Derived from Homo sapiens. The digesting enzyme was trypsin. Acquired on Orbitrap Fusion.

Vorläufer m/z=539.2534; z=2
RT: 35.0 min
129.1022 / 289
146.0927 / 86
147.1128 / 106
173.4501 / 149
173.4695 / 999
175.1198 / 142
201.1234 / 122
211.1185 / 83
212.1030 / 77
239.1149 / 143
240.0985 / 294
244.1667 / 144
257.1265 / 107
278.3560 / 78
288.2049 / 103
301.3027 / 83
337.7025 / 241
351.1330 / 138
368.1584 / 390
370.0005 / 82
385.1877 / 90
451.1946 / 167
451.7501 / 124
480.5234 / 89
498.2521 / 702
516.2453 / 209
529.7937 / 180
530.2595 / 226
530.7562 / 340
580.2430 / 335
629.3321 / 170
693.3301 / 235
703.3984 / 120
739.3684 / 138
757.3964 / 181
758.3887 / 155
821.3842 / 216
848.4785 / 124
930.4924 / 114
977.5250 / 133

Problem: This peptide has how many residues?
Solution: It contains 8 residues.

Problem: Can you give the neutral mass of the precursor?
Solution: With 1.00728 as the proton mass, (m/z − 1.00728) × 2 = 1076.492 Da.

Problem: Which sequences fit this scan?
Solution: {"QQQLEEM[Oxidation]R": "99%"}

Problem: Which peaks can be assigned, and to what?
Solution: 175.1198 is y1, 451.1946 is y3, 580.2430 is y4, 693.3301 is y5, 821.3842 is y6, 257.1265 is b2, 385.1877 is b3, 516.2453 is y4-CH4SO, 629.3321 is y5-CH4SO, 239.1149 is b2-H2O, 240.0985 is b2-NH3, 368.1584 is b3-NH3, 530.2595 is parent-H2O²⁺